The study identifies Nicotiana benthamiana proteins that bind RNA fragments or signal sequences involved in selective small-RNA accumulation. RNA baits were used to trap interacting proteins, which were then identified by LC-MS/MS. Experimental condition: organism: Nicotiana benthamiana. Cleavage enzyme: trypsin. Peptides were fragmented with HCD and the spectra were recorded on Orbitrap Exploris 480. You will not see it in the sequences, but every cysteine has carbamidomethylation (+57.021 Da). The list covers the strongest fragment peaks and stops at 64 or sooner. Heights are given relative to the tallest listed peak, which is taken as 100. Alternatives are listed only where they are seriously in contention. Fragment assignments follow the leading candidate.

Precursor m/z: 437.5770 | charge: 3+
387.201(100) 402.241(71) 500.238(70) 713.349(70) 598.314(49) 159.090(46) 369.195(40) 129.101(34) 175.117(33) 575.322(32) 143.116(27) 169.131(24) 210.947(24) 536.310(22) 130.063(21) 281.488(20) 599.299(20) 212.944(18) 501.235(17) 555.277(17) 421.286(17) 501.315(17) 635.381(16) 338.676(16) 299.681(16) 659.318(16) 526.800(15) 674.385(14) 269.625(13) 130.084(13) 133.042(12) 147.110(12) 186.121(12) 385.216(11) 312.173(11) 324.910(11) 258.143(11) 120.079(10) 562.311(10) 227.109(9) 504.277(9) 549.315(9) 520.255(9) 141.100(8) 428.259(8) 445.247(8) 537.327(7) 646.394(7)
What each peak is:
m/z 402.241: y4+
m/z 500.238: b4+
m/z 713.349: b6+
m/z 175.117: y1+
m/z 599.299: b5+
m/z 501.315: y5+
m/z 299.681: y6++
m/z 385.216: b3+
Peptide: RLDDVNPVGLGR
Match probability: 0.99
Chemical formula: C55H95N19O18; Monoisotopic mass: 1309.7102 Da; Share of listed intensity explained: 28%; Bond coverage: 7 of 11; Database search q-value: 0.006